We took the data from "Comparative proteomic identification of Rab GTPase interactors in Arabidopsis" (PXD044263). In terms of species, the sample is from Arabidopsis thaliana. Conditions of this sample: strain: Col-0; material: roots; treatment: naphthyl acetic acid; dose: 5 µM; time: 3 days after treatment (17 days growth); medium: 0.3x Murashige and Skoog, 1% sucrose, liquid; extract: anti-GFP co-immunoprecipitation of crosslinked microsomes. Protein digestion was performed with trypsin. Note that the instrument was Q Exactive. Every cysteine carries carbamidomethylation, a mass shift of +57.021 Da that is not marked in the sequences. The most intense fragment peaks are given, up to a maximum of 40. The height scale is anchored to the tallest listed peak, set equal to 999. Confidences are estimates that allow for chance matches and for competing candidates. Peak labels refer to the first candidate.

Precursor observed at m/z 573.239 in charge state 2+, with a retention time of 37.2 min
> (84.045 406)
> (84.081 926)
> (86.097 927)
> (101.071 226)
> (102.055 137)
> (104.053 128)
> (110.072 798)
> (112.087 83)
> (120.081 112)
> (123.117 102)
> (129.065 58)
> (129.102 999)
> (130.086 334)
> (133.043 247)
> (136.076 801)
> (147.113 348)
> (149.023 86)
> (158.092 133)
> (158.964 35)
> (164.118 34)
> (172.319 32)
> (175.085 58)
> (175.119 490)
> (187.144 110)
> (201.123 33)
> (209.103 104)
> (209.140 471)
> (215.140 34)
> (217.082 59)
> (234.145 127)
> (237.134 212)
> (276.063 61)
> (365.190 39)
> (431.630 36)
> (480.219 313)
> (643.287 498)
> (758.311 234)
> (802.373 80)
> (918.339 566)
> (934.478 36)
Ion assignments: 175.119 (y1), 480.219 (y4), 643.287 (y5), 758.311 (y6), 918.339 (y7), 129.065 (b2), 158.092 (y1-NH3), 101.071 (a2), 104.053 (immonium M), 112.087 (immonium R-NH3), 133.043 (immonium C(cam)), 136.076 (immonium Y)
Best match: AGVCDYSSMR (confidence 99%)
PTMs: only the fixed ones; Formula: C45H72N14O17S2; Theoretical neutral mass: 1144.4641 Da; From protein: (thale cress) hypothetical protein (At2g19970, A0A178W1K7); Residues: 74-83; Observed mass: 1144.463 Da; Order not fixed by the main ion series: A1-G2, S7-M9